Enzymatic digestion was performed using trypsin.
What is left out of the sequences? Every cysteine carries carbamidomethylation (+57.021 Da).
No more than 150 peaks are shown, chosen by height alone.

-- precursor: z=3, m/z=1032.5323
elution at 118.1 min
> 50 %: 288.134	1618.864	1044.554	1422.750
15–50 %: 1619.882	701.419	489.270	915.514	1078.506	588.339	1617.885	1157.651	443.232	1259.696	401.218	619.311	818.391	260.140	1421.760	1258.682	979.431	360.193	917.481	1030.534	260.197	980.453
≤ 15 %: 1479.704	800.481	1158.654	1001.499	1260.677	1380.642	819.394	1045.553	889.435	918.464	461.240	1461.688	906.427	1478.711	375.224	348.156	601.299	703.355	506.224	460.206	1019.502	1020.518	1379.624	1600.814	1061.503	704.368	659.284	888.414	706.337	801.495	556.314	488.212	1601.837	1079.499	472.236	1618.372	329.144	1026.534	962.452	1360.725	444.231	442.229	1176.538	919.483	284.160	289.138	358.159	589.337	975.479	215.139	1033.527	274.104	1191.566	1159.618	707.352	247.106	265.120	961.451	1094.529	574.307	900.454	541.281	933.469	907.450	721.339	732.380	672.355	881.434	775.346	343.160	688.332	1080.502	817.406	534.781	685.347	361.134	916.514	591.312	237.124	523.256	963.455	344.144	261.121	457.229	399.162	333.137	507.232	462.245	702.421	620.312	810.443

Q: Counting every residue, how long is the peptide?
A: The peptide is 28 residues long.

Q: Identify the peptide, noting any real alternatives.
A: {"TWLPYSSALSSGEVPVYTLEDVLVNDIK": "very high"}

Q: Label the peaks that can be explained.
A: b2 288.13; y9 1044.55; y6 701.42; y4 489.27; y8 915.51; y5 588.34; y14 1617.89; y10 1157.65; y11 isotope 1259.70; b3 401.22; int. PYSSAL 619.31; a2 260.14; y12 1421.76; y11 1258.68; int. PVY 360.19; y19-17(2+) 1030.53; y2 260.20; b14 isotope 1479.70; y7 800.48; y10 isotope 1158.65; b9-18 1001.50; y9 isotope 1045.55; int. LPYS 461.24; b8 906.43; b14 1478.71; y3 375.22; int. PYS 348.16; int. PYSSA 506.22; b9 1019.50; b13 1379.62; b8-18 888.41; y4-17 472.24; int. VND 329.14; prec-18(3+) 1026.53; int. LVND 442.23; b2 isotope 289.14; int. LED 358.16; y5 isotope 589.34; int. TL 215.14; int. SGE 274.10; int. YT-18 247.11; int. YT 265.12; int. NDI 343.16; int. SSGE 361.13; y8 isotope 916.51; int. YT-28 237.12; int. EDV 344.14; int. PY 261.12; int. LEDV 457.23; int. PYSSA isotope 507.23; int. LPYS isotope 462.25; y6 isotope 702.42; int. PYSSAL isotope 620.31

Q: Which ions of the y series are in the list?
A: y2, y3, y4, y5, y6, y7, y8, y9, y10, y11, y12 and y14.

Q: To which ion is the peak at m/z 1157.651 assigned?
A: The signal at m/z 1157.651 corresponds to y10, namely the last 10 residues (LEDVLVNDIK), charge 1+.